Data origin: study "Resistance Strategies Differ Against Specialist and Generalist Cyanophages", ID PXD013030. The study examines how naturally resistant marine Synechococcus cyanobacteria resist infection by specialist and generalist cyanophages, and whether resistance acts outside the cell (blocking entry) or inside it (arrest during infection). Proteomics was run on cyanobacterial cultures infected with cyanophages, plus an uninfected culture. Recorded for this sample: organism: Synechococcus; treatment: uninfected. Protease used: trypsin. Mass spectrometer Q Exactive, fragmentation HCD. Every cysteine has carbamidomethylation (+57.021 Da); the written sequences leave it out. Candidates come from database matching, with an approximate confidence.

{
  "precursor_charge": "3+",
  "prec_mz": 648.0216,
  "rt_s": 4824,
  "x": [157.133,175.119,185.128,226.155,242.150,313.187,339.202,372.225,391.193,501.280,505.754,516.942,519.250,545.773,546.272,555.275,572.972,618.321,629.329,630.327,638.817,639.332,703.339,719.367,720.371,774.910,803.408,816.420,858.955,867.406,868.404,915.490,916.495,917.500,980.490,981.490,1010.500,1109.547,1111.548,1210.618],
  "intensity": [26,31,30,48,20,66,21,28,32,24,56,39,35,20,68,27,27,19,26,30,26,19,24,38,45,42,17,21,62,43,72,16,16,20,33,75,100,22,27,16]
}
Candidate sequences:
  PKPAPIQVTPGASEHTVGR (90%)
Modified residues: none; Chemical formula: C85H140N26O26; Theoretical neutral mass: 1941.0432 Da; Error: -0.1 ppm; Intensity explained: 31%; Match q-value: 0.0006
Annotated peaks:
y1 175.119
b2 226.155
int PIQ 339.202
y10²⁺ 505.754
y17³⁺ 572.972
y15²⁺ 774.910
y17²⁺ 858.955
y10 1010.500
y11 1111.548
y12 1210.618